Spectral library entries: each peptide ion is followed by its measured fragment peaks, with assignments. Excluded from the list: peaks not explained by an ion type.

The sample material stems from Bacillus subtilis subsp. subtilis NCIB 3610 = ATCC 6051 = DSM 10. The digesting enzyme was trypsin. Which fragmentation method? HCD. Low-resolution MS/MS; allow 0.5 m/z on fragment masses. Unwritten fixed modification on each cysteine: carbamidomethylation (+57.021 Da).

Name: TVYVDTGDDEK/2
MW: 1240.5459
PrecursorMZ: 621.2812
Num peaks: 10
201.1 63 b2
258.1 20 y2-H2O
276.2 21 y2
364.1 30 b3
391.3 24 y3
563.2 17 y5
664.2 61 y6
878.3 65 y8
1041.4 100 y9
1042.3 59 y9 M+1
Confidence: firm, 99%

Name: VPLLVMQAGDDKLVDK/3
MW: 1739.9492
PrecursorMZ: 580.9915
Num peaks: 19
262.1 78 y2
310.1 33 b3
359.1 30 y6^2
361.1 27 y3
395.2 29 a4
423.2 56 b4
474.2 24 y4
522.3 26 b5
544.8 25 y10^2
548.1 100 y15^3
602.2 25 y5
610.4 54 y11^2
660.0 73 y12^2
716.7 97 y13^2
773.1 55 y14^2
821.6 41 y15^2
889.4 50 y8
960.4 51 y9
961.4 28 y9 M+1
Confidence: firm, 99%

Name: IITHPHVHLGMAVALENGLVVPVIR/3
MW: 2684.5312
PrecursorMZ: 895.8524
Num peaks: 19
227.1 20 b2
467.2 17 y4-NH3
484.2 49 y4
553.4 46 b10^2
583.3 24 y5
618.9 41 b11^2
654.4 100 b12^2
682.3 35 y6
683.3 13 y6 M+1
689.9 33 y13^2
704.0 49 b13^2
739.6 72 b14^2
782.1 22 y15-H2O^2
796.3 20 b15^2
852.5 32 y8
966.5 42 y9
967.6 16 y9 M+1
1095.5 29 y10
1096.7 21 y10 M+1
Confidence: firm, 99%

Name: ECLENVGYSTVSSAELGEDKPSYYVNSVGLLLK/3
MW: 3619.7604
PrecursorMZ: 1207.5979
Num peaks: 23
260.2 28 y2
272.1 71 b2-H2O or y5^2
290.1 100 b2
373.3 40 y3
385.1 95 b3-H2O
403.2 62 b3
404.2 18 b3 M+1
486.3 19 y4
514.2 41 b4-H2O
532.2 31 b4
543.3 81 y5
544.4 22 y5 M+1
628.2 24 b5-H2O or y17^3
629.2 33 b5-NH3
642.3 20 y6
646.2 35 b5
717.3 16 a6
745.2 55 b6
791.1 17 y14^2
942.4 37 y9
1105.6 16 y10
1142.0 41 y21^2
1185.6 96 y22^2
Confidence: firm, 99%

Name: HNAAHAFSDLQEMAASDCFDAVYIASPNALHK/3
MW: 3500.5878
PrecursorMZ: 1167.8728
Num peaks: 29
252.2 27 b2
266.2 19 b5^2 or y2-H2O
284.1 40 y2
394.2 15 b4
397.2 17 y3
468.1 12 y4
476.3 26 b9^2
531.2 22 b5
533.1 24 b10^2
596.9 33 b11^2
602.2 28 b6
661.4 100 b12^2 or y6-H2O
679.3 62 y6
680.3 23 y6 M+1
726.7 20 b13^2
749.2 21 b7
762.2 38 b14^2
766.2 31 y7
837.3 63 y8
838.4 27 y8 M+1
950.5 43 y9
978.9 18 b18^2
1064.3 17 b10
1065.4 11 b10 M+1
1110.1 28 b20^2
1113.6 72 y10
1114.6 47 y10 M+1
1145.9 69 b21^2
1192.4 12 b11
Confidence: firm, 99%